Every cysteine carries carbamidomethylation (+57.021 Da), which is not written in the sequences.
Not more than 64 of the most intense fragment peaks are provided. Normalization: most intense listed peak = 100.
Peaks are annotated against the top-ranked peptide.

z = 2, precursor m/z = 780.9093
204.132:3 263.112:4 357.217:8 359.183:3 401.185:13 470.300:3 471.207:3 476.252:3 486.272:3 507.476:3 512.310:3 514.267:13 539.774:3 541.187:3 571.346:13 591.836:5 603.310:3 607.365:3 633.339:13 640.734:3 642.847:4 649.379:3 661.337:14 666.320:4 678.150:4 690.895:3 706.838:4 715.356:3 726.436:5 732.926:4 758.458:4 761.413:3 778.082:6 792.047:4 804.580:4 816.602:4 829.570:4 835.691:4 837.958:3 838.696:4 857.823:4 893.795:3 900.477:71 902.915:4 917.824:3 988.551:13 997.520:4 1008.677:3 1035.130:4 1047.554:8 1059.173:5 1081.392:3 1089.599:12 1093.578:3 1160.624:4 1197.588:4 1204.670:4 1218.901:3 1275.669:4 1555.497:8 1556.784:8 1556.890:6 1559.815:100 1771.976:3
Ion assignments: {"900.48": "y7", "1047.55": "y8", "1160.62": "y9", "1275.67": "y10", "401.19": "b3", "514.27": "b4", "661.34": "b5", "486.27": "a4", "633.34": "a5"}
Best match: VWDLFPEADK[+86.0368]VR (low, 40%)
Precursor neutral mass: 1559.804 Da

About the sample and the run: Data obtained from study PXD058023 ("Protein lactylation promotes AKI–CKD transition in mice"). Organism(s): Mus musculus. The sample: material: kidney. Proteolytic enzyme: trypsin. Mass spectrometer: timsTOF Pro. Note that fragments of known charge are reported as if singly charged.